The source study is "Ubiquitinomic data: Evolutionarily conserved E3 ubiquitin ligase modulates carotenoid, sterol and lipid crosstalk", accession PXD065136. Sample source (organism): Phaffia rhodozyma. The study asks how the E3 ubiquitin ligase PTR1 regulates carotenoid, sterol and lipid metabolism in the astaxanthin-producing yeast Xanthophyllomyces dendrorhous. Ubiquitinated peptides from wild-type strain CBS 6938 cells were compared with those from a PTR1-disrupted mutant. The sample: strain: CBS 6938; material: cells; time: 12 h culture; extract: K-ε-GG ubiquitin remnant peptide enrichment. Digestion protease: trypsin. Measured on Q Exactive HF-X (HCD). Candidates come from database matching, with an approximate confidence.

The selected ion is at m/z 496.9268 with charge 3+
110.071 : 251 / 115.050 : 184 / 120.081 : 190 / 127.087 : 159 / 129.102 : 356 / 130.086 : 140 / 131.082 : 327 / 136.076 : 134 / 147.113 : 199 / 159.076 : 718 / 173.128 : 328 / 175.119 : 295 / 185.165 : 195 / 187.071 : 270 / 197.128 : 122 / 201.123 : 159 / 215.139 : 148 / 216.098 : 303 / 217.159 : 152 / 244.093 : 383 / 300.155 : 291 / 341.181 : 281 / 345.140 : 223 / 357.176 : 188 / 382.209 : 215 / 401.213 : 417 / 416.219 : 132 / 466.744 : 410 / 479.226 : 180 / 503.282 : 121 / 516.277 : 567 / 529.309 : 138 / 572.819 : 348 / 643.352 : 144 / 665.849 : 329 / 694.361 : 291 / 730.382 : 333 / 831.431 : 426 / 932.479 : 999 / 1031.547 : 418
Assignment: TGGEIVTTSNKPER
Est. probability: 99%
Modifications: none; Elemental formula: C61H105N19O24; Calculated monoisotopic mass: 1487.7580 Da; Mass error: +0.4 ppm; Matched intensity: 75%; Bonds covered: 12 of 13; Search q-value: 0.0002; Protein match: Aldo/keto reductase family proteins (A0A0F7SJ59)
Marked peaks: 932.479 is y8 | 159.076 is b2 | 516.277 is y9^2 | 831.431 is y7 | 1031.547 is y9 | 401.213 is y3 | 466.744 is y8^2 | 244.093 is int GGE | 572.819 is y10^2 | 730.382 is y6 | 665.849 is y12^2 | 173.128 is int VT-CO | 131.082 is a2 | 216.098 is b3 | 175.119 is y1 | 694.361 is y13^2 | 300.155 is int GEI | 187.071 is int GE | 345.140 is b4 | 357.176 is int GGEI | 115.050 is int GG | 201.123 is int VT | 643.352 is y5 | 529.309 is y4 | 416.219 is y7^2